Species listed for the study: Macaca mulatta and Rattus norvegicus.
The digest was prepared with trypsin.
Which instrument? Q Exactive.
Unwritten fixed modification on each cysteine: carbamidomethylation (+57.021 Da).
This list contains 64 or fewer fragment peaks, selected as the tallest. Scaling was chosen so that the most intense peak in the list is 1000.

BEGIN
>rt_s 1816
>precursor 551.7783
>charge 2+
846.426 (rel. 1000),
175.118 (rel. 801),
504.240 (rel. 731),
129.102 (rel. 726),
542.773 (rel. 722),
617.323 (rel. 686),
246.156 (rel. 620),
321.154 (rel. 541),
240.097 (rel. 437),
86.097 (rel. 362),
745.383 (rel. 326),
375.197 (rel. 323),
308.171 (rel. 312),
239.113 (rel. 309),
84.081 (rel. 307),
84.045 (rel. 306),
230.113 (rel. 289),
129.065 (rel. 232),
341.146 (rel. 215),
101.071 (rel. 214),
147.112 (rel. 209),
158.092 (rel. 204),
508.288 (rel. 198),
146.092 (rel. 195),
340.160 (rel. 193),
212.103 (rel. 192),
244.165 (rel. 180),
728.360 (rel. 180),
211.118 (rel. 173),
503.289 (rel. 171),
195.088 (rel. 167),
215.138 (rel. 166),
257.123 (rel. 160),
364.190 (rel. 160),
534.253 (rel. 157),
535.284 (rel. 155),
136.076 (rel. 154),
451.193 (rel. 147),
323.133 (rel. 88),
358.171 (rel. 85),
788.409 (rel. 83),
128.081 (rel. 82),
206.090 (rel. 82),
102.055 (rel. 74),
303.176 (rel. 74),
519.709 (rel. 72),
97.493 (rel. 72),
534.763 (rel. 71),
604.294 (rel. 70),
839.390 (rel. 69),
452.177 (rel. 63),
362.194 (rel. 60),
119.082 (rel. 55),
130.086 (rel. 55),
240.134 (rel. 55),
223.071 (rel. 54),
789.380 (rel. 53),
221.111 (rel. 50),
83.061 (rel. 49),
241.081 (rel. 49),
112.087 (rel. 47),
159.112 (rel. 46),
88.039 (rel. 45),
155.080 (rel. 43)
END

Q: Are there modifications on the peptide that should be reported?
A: No.

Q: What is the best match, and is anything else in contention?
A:
* QQTQIEEAR, probability 99%

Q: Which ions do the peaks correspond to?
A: 175.118 is y1; 246.156 is y2; 375.197 is y3; 504.240 is y4; 617.323 is y5; 745.383 is y6; 846.426 is y7; 257.123 is b2; 358.171 is b3; 728.360 is b6; 158.092 is y1-NH3; 364.190 is y6-H2O²⁺; 239.113 is b2-H2O; 240.097 is b2-NH3; 340.160 is b3-H2O; 341.146 is b3-NH3; 839.390 is b7-H2O; 101.071 is a1; 542.773 is precursor-H2O²⁺; 212.103 is int. QT-H2O; 230.113 is int. QT; 84.045 is imm(E-H2O); 86.097 is imm(L/I); 102.055 is imm(E); 112.087 is imm(R-NH3)